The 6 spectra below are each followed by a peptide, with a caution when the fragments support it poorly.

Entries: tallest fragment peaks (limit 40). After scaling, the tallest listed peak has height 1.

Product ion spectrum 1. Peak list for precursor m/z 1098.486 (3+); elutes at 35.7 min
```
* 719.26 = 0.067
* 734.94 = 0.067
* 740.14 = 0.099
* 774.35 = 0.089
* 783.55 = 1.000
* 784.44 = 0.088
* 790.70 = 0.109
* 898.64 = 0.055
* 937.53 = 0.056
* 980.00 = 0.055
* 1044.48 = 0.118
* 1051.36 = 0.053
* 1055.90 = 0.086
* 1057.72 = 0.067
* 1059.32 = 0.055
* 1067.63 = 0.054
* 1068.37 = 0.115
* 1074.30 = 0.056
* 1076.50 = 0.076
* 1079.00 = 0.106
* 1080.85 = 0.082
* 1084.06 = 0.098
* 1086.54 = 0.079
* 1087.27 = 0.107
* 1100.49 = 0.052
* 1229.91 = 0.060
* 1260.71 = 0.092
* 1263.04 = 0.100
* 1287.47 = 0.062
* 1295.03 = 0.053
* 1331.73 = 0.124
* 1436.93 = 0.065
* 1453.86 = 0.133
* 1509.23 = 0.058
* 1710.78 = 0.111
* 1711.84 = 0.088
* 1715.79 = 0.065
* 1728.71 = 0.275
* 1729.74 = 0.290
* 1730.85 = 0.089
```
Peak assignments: [(937.53, "y8"), (1100.49, "y9 +Y"), (1260.71, "y10 +C(+57.02)"), (1331.73, "y11 +A"), (734.94, "y12++ +H"), (783.55, "y13++ +P"), (898.64, "y15++ +DD"), (719.26, "y18+++ +C(+57.02)AK"), (1229.91, "y20++ +EC(+71.04)"), (1436.93, "y24++"), (1055.90, "y26+++ +YE"), (1728.71, "b14"), (1453.86, "b24++"), (774.35, "y13-H2O++"), (1710.78, "b14-H2O"), (1711.84, "b14-H2O isotope"), (1729.74, "b14 isotope")]
Putative peptide: EYEATLEEC(+71.04)C(+57.02)AKDDPHAC(+57.02)YSTVFDKLK
Confidence: very low, 30%
Alternative assignments: n/a

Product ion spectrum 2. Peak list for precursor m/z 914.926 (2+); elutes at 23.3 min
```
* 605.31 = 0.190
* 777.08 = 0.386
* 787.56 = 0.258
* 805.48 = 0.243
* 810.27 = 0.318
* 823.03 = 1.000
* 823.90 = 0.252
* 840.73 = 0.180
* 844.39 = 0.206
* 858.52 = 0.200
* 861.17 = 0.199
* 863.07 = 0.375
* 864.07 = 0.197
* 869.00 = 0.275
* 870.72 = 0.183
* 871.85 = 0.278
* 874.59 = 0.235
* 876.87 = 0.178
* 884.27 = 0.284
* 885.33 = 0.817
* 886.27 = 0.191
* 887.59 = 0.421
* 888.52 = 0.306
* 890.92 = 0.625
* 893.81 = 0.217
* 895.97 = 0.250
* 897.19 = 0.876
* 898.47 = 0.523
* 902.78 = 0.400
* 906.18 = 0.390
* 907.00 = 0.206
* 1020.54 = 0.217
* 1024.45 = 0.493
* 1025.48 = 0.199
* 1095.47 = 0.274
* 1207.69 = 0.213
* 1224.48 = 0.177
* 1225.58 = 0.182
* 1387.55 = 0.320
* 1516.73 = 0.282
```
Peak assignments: [(810.27, "y6"), (1024.45, "y8 +TL"), (1095.47, "y9 +A"), (1224.48, "y10 +E"), (1387.55, "y11 +Y"), (1516.73, "y12 +E"), (823.03, "y13++ +K"), (858.52, "y14++ +A"), (605.31, "b5"), (805.48, "b7 +EA"), (906.18, "precursor-H2O++"), (1025.48, "y8 isotope")]
Putative peptide: LAKEYEATLE(+14.02)EC(+57.02)C(+57.02)AK
Confidence: low, 45%
Alternative assignments: LAKEYEATLEE(+14.02)C(+57.02)C(+57.02)AK (low, 45%)

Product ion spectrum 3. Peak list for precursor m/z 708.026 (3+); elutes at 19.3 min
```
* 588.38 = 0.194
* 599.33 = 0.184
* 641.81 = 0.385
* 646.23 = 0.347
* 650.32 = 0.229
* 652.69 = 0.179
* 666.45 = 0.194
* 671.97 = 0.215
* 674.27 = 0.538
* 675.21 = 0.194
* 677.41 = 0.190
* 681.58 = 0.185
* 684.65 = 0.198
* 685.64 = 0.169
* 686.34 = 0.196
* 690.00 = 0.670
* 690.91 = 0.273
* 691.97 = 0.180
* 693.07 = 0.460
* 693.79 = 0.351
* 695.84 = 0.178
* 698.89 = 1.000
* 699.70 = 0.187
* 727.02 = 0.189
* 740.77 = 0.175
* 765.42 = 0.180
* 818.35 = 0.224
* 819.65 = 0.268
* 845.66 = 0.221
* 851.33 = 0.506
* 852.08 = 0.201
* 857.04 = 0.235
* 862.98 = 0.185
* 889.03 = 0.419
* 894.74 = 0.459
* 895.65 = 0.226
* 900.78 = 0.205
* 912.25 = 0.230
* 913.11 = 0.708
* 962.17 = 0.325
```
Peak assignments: [(588.38, "y5"), (818.35, "y7 +TE"), (740.77, "y12++"), (913.11, "y15++ +SEK")]
Putative peptide: TPVSEKVTKC(+71.04)C(+57.02)TESLVNR
Confidence: low, 40%
Alternative assignments: n/a

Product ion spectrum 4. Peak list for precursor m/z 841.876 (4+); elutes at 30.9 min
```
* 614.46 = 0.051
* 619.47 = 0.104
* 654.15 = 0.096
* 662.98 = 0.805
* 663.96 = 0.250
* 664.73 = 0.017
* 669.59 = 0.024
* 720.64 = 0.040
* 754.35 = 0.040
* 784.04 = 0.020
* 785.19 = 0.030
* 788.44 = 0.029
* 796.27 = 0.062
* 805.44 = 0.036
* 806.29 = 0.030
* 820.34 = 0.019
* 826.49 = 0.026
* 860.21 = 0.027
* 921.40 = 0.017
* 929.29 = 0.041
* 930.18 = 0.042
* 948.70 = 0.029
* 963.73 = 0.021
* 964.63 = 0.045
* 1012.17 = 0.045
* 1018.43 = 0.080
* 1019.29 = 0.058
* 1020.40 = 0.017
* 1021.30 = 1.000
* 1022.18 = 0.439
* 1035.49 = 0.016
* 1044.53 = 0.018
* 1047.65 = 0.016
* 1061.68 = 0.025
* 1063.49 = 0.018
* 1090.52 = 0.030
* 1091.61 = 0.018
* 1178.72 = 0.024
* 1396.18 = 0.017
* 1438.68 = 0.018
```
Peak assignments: [(1090.52, "y9"), (614.46, "y10++ +H"), (662.98, "y11++ +P"), (964.63, "y16++"), (1018.43, "y25+++"), (805.44, "b7"), (963.73, "b16++"), (1021.30, "b17++ +D"), (788.44, "b7-NH3"), (1091.61, "y9 isotope")]
Putative peptide: LAKEYEATLEEC(+57.02)C(+71.04)AKDDPHAC(+57.02)YSTVFDK
Confidence: very low, 35%
Alternative assignments: n/a

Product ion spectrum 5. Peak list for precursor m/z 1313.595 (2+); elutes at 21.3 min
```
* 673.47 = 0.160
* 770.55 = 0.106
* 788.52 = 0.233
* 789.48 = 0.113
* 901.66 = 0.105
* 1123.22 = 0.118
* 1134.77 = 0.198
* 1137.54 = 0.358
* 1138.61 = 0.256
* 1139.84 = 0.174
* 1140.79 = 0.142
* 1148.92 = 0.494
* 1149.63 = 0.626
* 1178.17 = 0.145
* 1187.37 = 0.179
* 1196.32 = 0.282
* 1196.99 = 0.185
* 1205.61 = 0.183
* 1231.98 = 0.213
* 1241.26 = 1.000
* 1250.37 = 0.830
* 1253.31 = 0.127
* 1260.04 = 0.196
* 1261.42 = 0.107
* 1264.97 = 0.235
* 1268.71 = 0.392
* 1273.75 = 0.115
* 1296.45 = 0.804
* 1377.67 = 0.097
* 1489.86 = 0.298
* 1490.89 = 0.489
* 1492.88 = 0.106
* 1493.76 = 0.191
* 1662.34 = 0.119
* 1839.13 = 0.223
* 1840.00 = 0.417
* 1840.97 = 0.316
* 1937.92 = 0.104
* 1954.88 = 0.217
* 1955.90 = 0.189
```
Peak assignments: none made
Putative peptide: no reliable match

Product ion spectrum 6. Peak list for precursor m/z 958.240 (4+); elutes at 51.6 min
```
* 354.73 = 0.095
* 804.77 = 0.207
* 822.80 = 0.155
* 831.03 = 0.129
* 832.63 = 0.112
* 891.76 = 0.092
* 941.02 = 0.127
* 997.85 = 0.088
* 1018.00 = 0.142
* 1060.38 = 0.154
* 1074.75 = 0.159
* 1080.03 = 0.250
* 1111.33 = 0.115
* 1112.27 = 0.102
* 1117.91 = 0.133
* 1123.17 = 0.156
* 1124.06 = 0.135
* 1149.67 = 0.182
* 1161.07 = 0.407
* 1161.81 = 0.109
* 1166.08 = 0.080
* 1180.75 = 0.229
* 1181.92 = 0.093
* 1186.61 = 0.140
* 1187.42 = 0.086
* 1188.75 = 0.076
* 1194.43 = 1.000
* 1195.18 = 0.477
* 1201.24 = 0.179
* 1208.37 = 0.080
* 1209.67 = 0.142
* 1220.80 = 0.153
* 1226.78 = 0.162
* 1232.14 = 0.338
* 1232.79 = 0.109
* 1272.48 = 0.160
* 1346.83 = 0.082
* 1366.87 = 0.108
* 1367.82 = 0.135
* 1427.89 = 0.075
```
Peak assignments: none made
Putative peptide: unknown

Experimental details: This sample is of Staphylococcus aureus origin. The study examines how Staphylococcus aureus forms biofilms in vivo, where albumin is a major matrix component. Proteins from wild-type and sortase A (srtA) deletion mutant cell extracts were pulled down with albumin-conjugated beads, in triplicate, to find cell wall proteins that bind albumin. Conditions of this sample: genotype: srtA deletion; treatment: albumin bait; extract: albumin pull-down. The peptides come from proteins digested with trypsin. The fragmentation method was CID, and the measurements were made on LTQ Orbitrap Elite. The fragment scans are low resolution (about ±0.5 m/z).